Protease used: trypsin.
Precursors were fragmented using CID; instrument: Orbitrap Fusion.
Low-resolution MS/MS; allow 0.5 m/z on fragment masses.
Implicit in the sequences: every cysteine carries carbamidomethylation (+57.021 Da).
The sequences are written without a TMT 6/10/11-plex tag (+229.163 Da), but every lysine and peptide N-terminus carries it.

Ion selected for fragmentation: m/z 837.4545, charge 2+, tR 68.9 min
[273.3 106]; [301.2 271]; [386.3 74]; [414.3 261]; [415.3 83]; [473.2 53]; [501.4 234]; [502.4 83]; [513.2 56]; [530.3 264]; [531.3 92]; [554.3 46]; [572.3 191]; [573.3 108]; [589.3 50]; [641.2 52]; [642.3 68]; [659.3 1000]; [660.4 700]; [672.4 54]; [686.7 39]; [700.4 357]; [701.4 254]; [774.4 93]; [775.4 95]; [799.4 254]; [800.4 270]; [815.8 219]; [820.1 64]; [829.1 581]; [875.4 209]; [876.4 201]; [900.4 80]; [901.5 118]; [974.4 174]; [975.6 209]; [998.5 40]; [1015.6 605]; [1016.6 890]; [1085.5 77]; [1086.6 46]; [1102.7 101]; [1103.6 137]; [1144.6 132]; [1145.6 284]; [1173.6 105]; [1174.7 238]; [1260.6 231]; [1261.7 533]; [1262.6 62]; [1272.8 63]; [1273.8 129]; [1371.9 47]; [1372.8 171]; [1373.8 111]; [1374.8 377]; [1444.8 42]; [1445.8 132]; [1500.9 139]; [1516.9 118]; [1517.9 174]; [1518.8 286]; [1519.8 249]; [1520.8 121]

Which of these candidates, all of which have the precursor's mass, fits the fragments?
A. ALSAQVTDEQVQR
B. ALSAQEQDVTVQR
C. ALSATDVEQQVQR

A, ALSAQVTDEQVQR.

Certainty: confident
Annotated peaks: 273.3 -> a1, 301.2 -> b1, 386.3 -> a2, 414.3 -> b2, 415.3 -> b2 iso1, 473.2 -> a3, 501.4 -> b3, 502.4 -> b3 iso1, 513.2 -> y4-NH3, 530.3 -> y4, 531.3 -> y4 iso1, 554.3 -> b4-H2O, 572.3 -> b4, 641.2 -> y5-H2O, 642.3 -> y5-NH3, 659.3 -> y5, 672.4 -> a5, 700.4 -> b5, 774.4 -> y6, 799.4 -> b6, 875.4 -> y7, 900.4 -> b7, 974.4 -> y8, 998.5 -> b8-NH3, 1015.6 -> b8, 1085.5 -> y9-NH3, 1086.6 -> y9-NH3 iso1, 1102.7 -> y9, 1144.6 -> b9, 1173.6 -> y10, 1260.6 -> y11, 1272.8 -> b10, 1371.9 -> b11